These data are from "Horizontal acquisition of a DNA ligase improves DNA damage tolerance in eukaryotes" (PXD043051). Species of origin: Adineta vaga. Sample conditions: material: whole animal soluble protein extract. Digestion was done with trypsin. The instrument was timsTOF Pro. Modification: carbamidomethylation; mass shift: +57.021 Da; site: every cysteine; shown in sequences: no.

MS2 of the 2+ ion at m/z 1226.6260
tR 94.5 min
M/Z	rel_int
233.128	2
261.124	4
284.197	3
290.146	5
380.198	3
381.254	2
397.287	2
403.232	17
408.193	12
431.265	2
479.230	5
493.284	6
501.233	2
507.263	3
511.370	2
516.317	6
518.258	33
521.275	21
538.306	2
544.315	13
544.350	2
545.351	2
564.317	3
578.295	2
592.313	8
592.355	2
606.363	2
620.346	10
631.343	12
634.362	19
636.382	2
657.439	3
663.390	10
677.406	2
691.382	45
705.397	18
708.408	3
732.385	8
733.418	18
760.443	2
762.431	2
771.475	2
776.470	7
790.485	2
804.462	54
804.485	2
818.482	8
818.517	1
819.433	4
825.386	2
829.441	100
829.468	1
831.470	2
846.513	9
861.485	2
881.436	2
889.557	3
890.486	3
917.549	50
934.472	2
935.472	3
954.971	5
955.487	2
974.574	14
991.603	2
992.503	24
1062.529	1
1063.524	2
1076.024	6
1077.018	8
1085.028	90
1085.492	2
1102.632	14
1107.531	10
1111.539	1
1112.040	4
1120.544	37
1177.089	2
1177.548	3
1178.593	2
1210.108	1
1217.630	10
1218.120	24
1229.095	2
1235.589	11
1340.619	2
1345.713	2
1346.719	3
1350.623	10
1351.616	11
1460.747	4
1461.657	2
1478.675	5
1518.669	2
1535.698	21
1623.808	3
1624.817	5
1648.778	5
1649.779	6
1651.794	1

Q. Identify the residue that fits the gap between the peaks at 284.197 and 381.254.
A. Between the peaks lies a gap of 97.057, matching proline (P), for which the residue mass is 97.053.

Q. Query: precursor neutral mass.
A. Subtract 1.00728 from the m/z and multiply the result by 2: 2451.237 Da.

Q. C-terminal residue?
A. The residue is arginine (R).

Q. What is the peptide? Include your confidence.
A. VIAPYYLLGQDQDFPTLDLDR
Certainty: confident

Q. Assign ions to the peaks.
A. 290.146: y2, 403.232: y3, 518.258: y4, 631.343: y5, 732.385: y6, 829.441: y7, 954.971: y16++, 1085.028: y18++, 1120.544: y19++, 1177.089: y20++, 284.197: b3, 381.254: b4, 544.315: b5, 1623.808: b14, 501.233: y4-NH3, 1076.024: y18-H2O++, 1111.539: y19-H2O++, 1112.040: y19-NH3++, 516.317: a5, 1217.630: prec-H2O++, 1218.120: prec-NH3++, 233.128: PY-CO internal, 261.124: PY internal, 1624.817: b14 iso1

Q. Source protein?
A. Probable beta-glucosidase G (EDS130_LOCUS7659, A0A813WHI6, Adineta ricciae), residues 329 to 349; number of other genes with the same peptide: 1.

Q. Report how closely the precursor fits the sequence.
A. Error in ppm: +2.1 (calculated m/z 1226.6234).

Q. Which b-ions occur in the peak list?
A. b3, b4, b5 and b14.